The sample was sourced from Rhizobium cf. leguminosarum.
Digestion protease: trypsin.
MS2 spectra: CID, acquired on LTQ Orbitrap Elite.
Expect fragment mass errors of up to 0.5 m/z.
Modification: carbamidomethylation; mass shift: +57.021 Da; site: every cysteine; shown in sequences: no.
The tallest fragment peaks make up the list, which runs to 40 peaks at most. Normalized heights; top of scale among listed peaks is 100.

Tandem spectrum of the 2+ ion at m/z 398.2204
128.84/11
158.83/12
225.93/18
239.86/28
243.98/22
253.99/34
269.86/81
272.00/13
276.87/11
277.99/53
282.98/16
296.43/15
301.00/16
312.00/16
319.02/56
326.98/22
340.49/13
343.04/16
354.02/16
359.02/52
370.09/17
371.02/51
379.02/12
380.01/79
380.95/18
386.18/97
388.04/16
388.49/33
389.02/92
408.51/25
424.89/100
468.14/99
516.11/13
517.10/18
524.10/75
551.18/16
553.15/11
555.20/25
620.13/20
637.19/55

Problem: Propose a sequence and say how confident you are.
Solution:
1. ASLVYSR [85%]

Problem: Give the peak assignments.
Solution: b2 (158.83); a3 or y2-H2O (243.98); b3-H2O (253.99); b3 (272.00); y5++ (319.02); b4 (371.02); prec-H2O++ (389.02); y3 (424.89); b5-H2O (516.11); y4 (524.10); y5 (637.19)

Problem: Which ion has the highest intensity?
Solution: m/z: 424.89 | Ion: y3 | Description: the last 3 residues (YSR), charge 1+